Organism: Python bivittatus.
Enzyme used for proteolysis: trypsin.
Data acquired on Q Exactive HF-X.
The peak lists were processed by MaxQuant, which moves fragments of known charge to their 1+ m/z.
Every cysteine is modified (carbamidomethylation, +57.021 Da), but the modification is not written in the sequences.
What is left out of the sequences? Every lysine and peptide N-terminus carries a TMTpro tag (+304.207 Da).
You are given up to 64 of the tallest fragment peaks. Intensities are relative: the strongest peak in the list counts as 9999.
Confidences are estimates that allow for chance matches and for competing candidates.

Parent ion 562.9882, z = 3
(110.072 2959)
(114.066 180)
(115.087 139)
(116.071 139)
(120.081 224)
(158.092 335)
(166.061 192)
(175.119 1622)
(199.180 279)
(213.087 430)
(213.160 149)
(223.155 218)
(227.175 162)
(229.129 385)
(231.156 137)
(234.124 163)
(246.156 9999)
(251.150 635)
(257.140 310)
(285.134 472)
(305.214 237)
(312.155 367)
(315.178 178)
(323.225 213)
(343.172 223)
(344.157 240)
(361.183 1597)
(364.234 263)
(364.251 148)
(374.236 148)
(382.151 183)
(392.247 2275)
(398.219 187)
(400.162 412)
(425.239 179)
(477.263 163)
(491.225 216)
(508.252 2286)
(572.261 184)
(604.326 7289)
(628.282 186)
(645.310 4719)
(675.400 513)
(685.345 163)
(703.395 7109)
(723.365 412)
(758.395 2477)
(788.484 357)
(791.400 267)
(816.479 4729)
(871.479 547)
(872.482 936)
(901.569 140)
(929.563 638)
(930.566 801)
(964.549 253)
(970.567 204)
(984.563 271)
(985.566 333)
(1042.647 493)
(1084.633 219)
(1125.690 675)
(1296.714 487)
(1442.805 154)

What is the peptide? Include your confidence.
SPDVLLLHFN(deam)AR
Posterior probability: 0.99

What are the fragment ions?
175.119: y1
246.156: y2
361.183: y3
508.252: y4
645.310: y5
758.395: y6
871.479: y7
984.563: y8
392.247: b1
604.326: b3
703.395: b4
816.479: b5
929.563: b6
1042.647: b7
158.092: y1-NH3
229.129: y2-NH3
343.172: y3-H2O
344.157: y3-NH3
491.225: y4-NH3
628.282: y5-NH3
364.251: a1
675.400: a4
788.484: a5
901.569: a6
199.180: LL-CO internal
213.087: PD internal
213.160: VL internal
223.155: LH-CO internal
227.175: LL internal
251.150: LH internal
257.140: HF-CO internal
285.134: HF internal
312.155: PDV internal
364.234: LLH internal
398.219: LHF internal
400.162: HFN(deam) internal
425.239: PDVL internal
110.072: H immonium
120.081: F immonium
305.214: intact tag
985.566: y8 13C

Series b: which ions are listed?
b1, b3, b4, b5, b6 and b7.

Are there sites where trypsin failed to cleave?
Missed sites: 0.

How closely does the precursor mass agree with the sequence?
Error +0.1 ppm vs. calculated m/z 562.9881.

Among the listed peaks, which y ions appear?
y1, y2, y3, y4, y5, y6, y7 and y8.